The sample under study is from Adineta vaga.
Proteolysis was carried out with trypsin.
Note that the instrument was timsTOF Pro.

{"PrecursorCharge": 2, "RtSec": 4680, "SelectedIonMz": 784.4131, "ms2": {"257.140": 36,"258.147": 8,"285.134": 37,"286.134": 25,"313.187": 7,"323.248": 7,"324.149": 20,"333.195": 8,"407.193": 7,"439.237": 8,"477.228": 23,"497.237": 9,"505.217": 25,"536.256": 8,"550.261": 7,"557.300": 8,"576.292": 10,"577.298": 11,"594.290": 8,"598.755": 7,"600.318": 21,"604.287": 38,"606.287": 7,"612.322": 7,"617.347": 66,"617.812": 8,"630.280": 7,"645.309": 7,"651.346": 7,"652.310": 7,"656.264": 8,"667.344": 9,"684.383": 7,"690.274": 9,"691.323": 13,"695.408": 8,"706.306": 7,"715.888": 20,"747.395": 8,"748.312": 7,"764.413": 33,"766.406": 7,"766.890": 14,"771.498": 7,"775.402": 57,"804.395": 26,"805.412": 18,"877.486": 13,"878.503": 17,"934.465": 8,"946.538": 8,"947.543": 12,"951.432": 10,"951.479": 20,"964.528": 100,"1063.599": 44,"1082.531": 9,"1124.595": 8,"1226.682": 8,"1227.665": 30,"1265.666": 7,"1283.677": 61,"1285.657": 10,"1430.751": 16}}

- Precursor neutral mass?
  1566.812 Da, from (m/z − 1.00728) × 2.

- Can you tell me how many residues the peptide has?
  Length: 13 residues.

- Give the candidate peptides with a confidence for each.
  HFGYVSLFPLMTR [very strong, 99%]

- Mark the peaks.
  [(257.140, "a(2)"), (285.134, "b(2)"), (324.149, "b(3)-H2O"), (407.193, "internal-GYVS"), (477.228, "a(4)"), (505.217, "b(4)"), (576.292, "a(5)"), (600.318, "y(5)-NH3"), (604.287, "b(5)"), (617.347, "y(5)"), (691.323, "b(6)"), (715.888, "y(12)^2"), (747.395, "y(6)-NH3"), (764.413, "y(6)"), (775.402, "p-H2O^2"), (804.395, "b(7)"), (877.486, "y(7)"), (951.479, "b(8)"), (964.528, "y(8)"), (1063.599, "y(9)"), (1226.682, "y(10)"), (1265.666, "y(11)-H2O"), (1283.677, "y(11)"), (1430.751, "y(12)")]

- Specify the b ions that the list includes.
  b2, b4, b5, b6, b7 and b8.

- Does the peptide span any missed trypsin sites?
  Zero missed sites.

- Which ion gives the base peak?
  The ion at m/z 964.528 is y(8), corresponding to the last 8 residues (SLFPLMTR), charge 1+.